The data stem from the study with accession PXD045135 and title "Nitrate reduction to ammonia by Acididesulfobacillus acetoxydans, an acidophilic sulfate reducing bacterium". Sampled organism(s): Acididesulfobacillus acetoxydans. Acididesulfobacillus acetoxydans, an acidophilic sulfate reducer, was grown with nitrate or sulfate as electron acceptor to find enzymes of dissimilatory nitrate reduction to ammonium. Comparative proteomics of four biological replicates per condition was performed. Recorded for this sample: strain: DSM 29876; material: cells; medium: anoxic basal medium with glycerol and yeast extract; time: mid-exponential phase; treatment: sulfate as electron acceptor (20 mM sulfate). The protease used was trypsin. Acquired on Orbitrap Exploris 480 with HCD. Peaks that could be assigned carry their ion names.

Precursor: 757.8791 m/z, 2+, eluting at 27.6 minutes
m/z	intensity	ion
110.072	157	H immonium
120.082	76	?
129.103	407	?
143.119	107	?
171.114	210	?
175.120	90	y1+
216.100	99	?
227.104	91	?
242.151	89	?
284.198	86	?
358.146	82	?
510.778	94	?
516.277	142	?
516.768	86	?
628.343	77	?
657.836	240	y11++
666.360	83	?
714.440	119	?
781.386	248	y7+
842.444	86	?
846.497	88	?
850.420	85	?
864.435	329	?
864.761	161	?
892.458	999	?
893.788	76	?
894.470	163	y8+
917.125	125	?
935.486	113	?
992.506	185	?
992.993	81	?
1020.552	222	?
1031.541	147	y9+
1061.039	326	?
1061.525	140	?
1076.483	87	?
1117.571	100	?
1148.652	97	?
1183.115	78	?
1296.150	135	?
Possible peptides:
- AEPWHLGYLDSAR, 90%
Mods: none | Theoretical neutral mass: 1513.7314 Da | Backbone bonds with an ion: 5 of 12 | From protein: Ferritin-related protein (DEACI_1638, A0A8S0Y2M6) | Precursor neutral mass: 1513.744 Da